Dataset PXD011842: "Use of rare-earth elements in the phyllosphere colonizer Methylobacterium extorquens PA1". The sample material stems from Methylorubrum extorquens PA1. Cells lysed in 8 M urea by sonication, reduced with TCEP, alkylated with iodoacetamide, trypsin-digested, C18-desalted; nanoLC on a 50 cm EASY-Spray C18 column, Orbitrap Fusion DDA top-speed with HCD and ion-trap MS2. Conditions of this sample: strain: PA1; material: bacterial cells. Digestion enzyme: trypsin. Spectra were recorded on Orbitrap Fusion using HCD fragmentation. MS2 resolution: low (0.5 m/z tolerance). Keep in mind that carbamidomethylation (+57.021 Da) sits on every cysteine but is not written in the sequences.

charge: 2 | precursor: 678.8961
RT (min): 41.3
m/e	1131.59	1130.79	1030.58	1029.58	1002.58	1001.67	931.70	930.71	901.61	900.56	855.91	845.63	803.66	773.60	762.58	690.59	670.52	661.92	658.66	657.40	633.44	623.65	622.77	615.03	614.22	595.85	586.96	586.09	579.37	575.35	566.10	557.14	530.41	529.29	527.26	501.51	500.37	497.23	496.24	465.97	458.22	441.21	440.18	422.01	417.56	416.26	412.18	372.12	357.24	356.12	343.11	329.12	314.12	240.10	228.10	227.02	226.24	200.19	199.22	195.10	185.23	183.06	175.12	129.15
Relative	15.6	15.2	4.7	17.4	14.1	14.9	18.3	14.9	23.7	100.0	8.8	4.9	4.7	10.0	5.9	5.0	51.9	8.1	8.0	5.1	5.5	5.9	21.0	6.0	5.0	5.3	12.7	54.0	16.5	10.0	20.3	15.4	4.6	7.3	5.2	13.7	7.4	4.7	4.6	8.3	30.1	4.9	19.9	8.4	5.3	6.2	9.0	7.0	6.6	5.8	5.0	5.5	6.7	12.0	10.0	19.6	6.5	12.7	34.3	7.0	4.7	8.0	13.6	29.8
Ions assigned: {"199.22": "a2+", "622.77": "y12++", "566.10": "y11++", "227.02": "b2+", "1130.79": "y11+", "1001.67": "y10+", "930.71": "y9+", "501.51": "y10++", "175.12": "y1+", "465.97": "y9++", "529.29": "y5+", "416.26": "y4+", "356.12": "b3+", "657.40": "y6+", "496.24": "b5-H2O+"}
Candidate: IIEASADKLGIAR (confidence 0.99)
Mods: none | Monoisotopic mass: 1355.7773 Da | Mass error: +0.3 ppm | Share of listed intensity explained: 24% | Bonds covered: 8 of 12 | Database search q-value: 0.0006 | Protein: Beta-ketoacyl-[acyl-carrier-protein] synthase III (fabH, A0A1S1P7V4) | Protein's organism: Methylorubrum extorquens | Neutral mass: 1355.778 Da | Order not shown by the fragments: S5-D7, G10-A12